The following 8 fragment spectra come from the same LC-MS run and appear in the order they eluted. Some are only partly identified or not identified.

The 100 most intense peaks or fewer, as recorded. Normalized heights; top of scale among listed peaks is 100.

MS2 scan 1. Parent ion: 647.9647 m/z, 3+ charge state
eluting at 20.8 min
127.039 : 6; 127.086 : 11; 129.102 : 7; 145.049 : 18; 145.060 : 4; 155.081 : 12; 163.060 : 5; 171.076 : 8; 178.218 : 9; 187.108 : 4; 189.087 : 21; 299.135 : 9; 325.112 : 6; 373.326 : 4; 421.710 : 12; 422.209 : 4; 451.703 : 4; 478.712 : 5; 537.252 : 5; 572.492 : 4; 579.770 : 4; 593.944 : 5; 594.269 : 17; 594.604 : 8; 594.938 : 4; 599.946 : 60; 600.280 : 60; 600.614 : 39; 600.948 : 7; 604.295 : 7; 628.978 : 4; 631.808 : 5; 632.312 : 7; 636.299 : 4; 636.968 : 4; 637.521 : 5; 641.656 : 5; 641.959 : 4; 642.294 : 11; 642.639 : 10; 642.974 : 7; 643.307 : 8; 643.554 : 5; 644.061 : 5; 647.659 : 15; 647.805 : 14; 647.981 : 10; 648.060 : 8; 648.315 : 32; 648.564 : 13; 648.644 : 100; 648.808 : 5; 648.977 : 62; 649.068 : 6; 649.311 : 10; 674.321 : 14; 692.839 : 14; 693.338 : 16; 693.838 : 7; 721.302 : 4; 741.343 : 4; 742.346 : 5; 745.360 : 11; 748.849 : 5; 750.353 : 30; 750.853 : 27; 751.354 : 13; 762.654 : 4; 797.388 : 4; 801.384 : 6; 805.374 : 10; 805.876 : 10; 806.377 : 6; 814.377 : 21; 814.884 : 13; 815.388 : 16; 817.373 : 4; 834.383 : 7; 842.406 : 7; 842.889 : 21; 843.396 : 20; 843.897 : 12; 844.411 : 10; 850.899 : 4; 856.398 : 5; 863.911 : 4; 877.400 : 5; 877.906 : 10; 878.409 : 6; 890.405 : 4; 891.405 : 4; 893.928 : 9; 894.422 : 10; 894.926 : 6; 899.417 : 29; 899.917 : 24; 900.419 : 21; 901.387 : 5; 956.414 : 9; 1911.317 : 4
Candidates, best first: none found

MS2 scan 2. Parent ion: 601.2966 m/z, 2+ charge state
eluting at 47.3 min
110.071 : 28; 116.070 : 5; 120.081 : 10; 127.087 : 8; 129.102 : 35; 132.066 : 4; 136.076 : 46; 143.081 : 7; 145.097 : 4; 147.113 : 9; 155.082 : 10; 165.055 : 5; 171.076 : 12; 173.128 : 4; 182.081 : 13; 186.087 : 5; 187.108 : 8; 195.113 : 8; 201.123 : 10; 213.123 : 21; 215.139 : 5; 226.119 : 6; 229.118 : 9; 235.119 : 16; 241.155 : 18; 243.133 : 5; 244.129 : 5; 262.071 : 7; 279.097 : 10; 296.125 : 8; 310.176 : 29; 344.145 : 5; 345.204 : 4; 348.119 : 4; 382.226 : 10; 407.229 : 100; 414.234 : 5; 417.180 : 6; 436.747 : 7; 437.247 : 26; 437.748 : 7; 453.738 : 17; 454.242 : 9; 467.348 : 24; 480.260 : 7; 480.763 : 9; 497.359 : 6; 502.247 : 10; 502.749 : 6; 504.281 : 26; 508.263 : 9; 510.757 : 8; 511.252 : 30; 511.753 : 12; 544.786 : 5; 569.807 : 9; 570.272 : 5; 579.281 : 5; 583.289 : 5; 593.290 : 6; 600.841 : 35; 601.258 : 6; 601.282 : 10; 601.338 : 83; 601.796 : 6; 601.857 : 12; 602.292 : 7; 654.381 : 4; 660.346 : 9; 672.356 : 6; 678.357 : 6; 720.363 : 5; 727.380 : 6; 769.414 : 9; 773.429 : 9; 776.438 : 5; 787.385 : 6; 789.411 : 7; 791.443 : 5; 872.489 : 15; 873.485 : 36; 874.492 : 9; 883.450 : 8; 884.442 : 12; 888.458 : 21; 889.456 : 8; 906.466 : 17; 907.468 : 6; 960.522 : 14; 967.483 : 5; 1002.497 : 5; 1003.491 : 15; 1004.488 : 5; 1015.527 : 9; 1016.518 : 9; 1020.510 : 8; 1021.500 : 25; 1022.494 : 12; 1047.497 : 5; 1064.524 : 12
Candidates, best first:
  HPKSIDLDNY | 0.90
What each peak is: 182.081 y1+ +Y, 296.125 y2+ +N, 967.483 y8+, 1064.524 y9+ +P, 235.119 b2+ +HP, 678.357 b6+, 791.443 b7+ +L, 906.466 b8+ +D, 453.738 b8++, 1020.510 b9+ +N, 510.757 b9++, 279.097 y2-NH3+, 1047.497 y9-NH3+, 345.204 b3-H2O+, 660.346 b6-H2O+, 773.429 b7-H2O+, 888.458 b8-H2O+, 1002.497 b9-H2O+, 1003.491 b9-NH3+, 502.247 b9-NH3++, 344.145 internal DLD, 654.381 internal PKSIDL, 110.071 H immonium, 136.076 Y immonium, 454.242 b8++ M+1, 502.749 b9-NH3++ M+1, 889.456 b8-H2O+ M+1, 907.468 b8+ M+1, 1004.488 b9-NH3+ M+1

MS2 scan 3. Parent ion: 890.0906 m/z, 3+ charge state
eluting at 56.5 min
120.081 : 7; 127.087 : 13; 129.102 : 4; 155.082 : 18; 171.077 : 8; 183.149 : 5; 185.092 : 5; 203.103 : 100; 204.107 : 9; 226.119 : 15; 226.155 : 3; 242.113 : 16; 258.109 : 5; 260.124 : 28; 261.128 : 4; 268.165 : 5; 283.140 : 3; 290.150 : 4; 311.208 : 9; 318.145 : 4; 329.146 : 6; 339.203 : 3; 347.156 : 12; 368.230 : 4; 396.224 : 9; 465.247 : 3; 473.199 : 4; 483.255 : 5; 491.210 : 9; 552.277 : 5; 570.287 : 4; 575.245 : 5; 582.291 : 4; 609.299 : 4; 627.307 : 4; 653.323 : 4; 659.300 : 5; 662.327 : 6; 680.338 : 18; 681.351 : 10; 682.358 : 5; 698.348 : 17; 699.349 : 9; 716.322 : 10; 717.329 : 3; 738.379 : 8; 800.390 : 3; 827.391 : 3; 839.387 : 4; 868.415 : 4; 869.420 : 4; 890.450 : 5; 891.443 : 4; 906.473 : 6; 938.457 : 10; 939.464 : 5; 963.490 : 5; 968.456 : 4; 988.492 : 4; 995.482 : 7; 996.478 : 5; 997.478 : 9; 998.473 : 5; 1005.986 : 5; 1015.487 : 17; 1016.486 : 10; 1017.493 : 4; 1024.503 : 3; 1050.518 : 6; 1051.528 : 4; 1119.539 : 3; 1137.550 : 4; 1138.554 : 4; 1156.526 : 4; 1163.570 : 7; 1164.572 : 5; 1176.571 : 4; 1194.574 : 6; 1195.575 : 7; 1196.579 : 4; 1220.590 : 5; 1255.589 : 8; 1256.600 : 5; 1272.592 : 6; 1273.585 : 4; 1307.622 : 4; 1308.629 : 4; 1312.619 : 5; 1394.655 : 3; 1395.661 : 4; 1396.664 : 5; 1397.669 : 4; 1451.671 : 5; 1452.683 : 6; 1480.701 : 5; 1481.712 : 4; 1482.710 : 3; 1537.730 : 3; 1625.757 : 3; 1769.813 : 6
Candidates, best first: no reliable match

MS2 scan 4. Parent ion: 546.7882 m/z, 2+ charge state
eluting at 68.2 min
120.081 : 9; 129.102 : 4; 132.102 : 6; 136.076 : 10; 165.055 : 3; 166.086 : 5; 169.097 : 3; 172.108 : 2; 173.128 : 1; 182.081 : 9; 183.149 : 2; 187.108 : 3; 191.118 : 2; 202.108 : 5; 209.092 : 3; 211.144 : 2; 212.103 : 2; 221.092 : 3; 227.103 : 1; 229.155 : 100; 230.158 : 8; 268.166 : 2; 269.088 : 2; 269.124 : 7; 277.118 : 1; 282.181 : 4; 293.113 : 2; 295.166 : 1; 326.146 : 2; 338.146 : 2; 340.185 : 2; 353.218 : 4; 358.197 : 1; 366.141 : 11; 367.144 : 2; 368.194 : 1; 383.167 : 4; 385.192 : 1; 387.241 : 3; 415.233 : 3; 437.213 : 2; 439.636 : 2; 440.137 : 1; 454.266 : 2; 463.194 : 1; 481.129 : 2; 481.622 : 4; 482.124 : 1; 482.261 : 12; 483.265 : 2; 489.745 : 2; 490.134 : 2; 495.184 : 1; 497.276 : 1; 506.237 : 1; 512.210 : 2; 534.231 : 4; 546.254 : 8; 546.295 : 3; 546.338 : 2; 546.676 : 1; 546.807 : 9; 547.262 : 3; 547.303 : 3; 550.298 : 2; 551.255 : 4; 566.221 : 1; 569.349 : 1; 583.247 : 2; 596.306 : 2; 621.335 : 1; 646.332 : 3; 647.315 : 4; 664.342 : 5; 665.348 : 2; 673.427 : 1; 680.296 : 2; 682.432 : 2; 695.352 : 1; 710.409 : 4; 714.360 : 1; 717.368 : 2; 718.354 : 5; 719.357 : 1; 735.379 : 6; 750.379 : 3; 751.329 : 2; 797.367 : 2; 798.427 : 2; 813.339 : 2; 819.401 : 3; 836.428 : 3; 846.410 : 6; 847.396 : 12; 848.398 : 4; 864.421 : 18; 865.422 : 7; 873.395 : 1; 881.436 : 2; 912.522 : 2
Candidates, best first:
  GGPGNPALAEPL | 0.99
What each peak is: 132.102 y1+ +L, 229.155 y2+ +P, 358.197 y3+ +E, 710.409 y7+, 212.103 b3+ +GGP, 269.124 b4+ +G, 383.167 b5+ +N, 551.255 b7+ +PA, 664.342 b8+ +L, 735.379 b9+ +A, 864.421 b10+ +E, 211.144 y2-H2O+, 340.185 y3-H2O+, 366.141 b5-NH3+, 463.194 b6-NH3+, 534.231 b7-NH3+, 646.332 b8-H2O+, 647.315 b8-NH3+, 717.368 b9-H2O+, 718.354 b9-NH3+, 846.410 b10-H2O+, 847.396 b10-NH3+, 836.428 a10+, 169.097 internal PA, 209.092 internal EP-H2O, 227.103 internal EP, 282.181 internal PAL, 326.146 internal GPGN, 353.218 internal PALA, 437.213 internal PGNPA, 482.261 internal PALAE, 550.298 internal PGNPAL, 230.158 y2+ M+1, 367.144 b5-NH3+ M+1, 483.265 internal PALAE M+1, 665.348 b8+ M+1, 719.357 b9-NH3+ M+1, 848.398 b10-NH3+ M+1, 865.422 b10+ M+1

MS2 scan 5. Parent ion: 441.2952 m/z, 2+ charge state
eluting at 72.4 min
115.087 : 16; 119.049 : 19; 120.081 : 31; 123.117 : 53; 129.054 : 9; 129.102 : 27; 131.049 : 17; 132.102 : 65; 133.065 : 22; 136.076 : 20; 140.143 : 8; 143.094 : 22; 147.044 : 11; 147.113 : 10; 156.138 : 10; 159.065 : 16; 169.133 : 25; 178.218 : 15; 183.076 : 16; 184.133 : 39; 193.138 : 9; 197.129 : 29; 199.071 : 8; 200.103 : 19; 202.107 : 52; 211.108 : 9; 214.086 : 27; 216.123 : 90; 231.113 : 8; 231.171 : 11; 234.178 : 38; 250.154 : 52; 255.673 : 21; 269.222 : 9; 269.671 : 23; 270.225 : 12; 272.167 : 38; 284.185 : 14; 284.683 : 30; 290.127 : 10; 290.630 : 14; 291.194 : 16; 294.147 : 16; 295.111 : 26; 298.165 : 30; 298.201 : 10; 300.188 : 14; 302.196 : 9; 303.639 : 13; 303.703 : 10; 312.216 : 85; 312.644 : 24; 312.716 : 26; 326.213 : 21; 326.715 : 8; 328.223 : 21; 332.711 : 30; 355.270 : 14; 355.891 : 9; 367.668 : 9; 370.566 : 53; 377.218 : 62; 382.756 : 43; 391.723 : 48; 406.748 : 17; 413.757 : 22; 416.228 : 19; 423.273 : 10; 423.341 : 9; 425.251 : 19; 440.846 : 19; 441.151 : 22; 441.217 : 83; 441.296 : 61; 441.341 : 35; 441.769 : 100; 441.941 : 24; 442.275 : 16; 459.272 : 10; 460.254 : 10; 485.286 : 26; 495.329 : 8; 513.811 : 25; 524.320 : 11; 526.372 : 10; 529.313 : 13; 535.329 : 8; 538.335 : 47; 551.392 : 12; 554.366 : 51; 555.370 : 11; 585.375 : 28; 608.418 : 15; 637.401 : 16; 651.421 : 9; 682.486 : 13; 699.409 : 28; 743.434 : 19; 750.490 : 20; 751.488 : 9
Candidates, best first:
  AQKILPVL | 0.70
What each peak is: 132.102 y1+ +L, 231.171 y2+ +V, 328.223 y3+ +P, 682.486 y6+ +KIL, 200.103 b2+ +AQ, 554.366 b5+ +KIL, 651.421 b6+ +P, 326.213 b6++, 750.490 b7+ +V, 183.076 b2-NH3+, 423.273 b4-H2O+, 526.372 a5+, 441.296 parent++, 326.715 b6++ M+1, 555.370 b5+ M+1, 751.488 b7+ M+1

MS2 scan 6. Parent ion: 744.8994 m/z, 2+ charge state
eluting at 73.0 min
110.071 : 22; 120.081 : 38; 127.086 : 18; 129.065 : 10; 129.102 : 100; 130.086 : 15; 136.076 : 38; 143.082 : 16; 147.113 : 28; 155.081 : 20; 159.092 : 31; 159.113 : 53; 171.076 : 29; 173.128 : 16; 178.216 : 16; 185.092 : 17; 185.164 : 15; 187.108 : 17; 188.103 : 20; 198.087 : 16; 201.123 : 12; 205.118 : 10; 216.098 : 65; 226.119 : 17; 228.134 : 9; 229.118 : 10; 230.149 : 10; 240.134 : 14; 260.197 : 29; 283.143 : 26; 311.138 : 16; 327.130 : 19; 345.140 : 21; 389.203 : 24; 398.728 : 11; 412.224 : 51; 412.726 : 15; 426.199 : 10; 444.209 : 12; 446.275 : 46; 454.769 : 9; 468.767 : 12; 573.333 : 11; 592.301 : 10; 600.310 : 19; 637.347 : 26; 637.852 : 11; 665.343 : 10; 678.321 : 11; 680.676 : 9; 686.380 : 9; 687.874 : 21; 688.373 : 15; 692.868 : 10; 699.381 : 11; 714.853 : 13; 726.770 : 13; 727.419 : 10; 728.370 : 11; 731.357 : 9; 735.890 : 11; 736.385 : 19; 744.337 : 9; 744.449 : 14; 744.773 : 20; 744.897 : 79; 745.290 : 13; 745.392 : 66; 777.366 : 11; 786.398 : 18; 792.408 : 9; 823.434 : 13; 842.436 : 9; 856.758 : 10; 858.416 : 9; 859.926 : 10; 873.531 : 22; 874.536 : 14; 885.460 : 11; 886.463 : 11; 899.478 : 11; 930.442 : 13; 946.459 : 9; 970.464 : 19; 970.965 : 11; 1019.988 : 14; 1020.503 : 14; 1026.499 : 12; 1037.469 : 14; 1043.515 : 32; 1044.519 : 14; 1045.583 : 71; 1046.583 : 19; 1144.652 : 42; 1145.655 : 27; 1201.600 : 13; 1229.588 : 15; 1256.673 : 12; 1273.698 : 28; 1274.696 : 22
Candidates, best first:
  NTEVGDKWIWLK | 0.99
What each peak is: 147.113 y1+ +K, 260.197 y2+ +L, 446.275 y3+ +W, 873.531 y6+ +KWI, 1045.583 y8+ +GD, 1144.652 y9+ +V, 1273.698 y10+ +E, 637.347 y10++, 687.874 y11++ +T, 216.098 b2+ +NT, 345.140 b3+ +E, 444.209 b4+ +V, 1043.515 b9+, 1229.588 b10+ +W, 129.102 y1-H2O+, 130.086 y1-NH3+, 1256.673 y10-NH3+, 198.087 b2-H2O+, 327.130 b3-H2O+, 426.199 b4-H2O+, 188.103 a2+, 1201.600 a10+, 735.890 parent-H2O++, 736.385 parent-NH3++, 744.897 parent++, 159.092 W immonium, 637.852 y10++ M+1, 688.373 y11++ M+1, 745.392 parent++ M+1, 874.536 y6+ M+1, 1044.519 b9+ M+1, 1046.583 y8+ M+1, 1145.655 y9+ M+1, 1274.696 y10+ M+1

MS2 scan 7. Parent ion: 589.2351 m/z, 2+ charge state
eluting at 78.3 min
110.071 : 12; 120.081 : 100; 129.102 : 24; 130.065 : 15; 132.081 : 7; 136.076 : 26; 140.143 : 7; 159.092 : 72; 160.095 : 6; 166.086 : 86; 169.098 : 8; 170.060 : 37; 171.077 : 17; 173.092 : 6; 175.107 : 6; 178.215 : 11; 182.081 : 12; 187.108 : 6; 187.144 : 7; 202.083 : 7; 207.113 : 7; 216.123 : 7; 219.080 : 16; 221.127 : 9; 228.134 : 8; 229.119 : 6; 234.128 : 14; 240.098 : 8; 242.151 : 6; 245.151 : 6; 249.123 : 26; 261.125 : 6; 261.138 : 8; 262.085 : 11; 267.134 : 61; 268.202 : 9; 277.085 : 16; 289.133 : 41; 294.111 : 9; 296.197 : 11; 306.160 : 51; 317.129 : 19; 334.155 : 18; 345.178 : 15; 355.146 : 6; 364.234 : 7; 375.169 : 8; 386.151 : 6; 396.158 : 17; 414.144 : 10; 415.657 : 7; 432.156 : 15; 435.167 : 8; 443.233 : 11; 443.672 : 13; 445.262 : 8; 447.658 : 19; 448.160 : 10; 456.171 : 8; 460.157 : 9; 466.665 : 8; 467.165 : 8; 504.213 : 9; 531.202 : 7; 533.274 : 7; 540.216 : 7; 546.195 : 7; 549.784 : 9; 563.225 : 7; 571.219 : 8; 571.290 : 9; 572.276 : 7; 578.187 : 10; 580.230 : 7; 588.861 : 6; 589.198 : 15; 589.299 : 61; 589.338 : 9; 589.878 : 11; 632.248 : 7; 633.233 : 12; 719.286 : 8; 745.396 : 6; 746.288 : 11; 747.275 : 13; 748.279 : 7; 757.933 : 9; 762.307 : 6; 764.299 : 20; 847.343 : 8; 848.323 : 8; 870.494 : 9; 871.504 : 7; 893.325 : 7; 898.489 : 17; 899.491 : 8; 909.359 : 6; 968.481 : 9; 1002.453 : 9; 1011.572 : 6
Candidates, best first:
  WFDNSNM[Oxidation]TF | 0.98
What each peak is: 166.086 y1+ +F, 267.134 y2+ +T, 334.155 b2+ +WF, 563.225 b4+ +DN, 764.299 b6+ +SN, 249.123 y2-H2O+, 396.158 y3-H2O+, 546.195 b4-NH3+, 632.248 b5-H2O+, 633.233 b5-NH3+, 746.288 b6-H2O+, 747.275 b6-NH3+, 893.325 b7-H2O+, 306.160 a2+, 580.230 parent-H2O++, 120.081 F immonium, 159.092 W immonium, 160.095 W immonium M+1, 748.279 b6-NH3+ M+1

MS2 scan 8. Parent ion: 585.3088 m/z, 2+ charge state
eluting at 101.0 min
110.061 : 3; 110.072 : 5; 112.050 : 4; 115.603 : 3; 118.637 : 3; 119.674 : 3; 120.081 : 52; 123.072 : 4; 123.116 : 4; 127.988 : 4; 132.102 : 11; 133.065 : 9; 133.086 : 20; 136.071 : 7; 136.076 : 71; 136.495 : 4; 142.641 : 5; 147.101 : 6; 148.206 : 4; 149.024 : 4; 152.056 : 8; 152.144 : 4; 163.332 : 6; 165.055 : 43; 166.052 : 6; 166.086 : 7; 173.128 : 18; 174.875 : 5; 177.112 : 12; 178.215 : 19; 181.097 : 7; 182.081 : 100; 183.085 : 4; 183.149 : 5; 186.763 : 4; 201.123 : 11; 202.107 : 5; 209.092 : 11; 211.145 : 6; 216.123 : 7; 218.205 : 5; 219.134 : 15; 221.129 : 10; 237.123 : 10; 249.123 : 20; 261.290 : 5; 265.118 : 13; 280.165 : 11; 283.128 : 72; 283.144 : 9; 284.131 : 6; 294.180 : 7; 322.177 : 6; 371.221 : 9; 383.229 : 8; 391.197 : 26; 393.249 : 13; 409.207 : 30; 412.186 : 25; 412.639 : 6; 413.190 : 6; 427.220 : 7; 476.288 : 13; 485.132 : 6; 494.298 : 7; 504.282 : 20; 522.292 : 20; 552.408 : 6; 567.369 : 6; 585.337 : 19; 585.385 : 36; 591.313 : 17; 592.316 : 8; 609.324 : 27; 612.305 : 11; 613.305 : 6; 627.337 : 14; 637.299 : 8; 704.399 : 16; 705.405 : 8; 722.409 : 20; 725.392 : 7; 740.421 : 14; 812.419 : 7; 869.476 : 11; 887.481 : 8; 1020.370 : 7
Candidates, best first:
  EPLSISIFTY | 0.98
What each peak is: 182.081 y1+ +Y, 283.128 y2+ +T, 427.220 b4+, 627.337 b6+ +IS, 740.421 b7+ +I, 887.481 b8+ +F, 265.118 y2-H2O+, 412.186 y3-H2O+, 612.305 y5-H2O+, 725.392 y6-H2O+, 812.419 y7-H2O+, 209.092 b2-H2O+, 322.177 b3-H2O+, 409.207 b4-H2O+, 522.292 b5-H2O+, 609.324 b6-H2O+, 722.409 b7-H2O+, 869.476 b8-H2O+, 173.128 internal LS-CO, 183.149 internal PL-CO, 201.123 internal LS, 211.145 internal PL, 221.129 internal FT-CO, 249.123 internal FT, 120.081 F immonium, 136.076 Y immonium, 183.085 y1+ M+1, 284.131 y2+ M+1, 413.190 y3-H2O+ M+1, 613.305 y5-H2O+ M+1

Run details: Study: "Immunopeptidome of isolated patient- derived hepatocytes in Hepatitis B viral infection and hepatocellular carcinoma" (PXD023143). Species of origin: Homo sapiens. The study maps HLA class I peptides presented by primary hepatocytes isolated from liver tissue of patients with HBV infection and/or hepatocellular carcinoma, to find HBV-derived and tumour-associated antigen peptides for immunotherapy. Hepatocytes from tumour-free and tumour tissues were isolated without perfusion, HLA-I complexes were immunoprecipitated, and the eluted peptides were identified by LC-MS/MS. Experimental condition: extract: HLA-I bound peptides (immunoprecipitation). The peptides were analyzed without enzymatic digestion. Spectra from Orbitrap Fusion Lumos, fragmentation method HCD.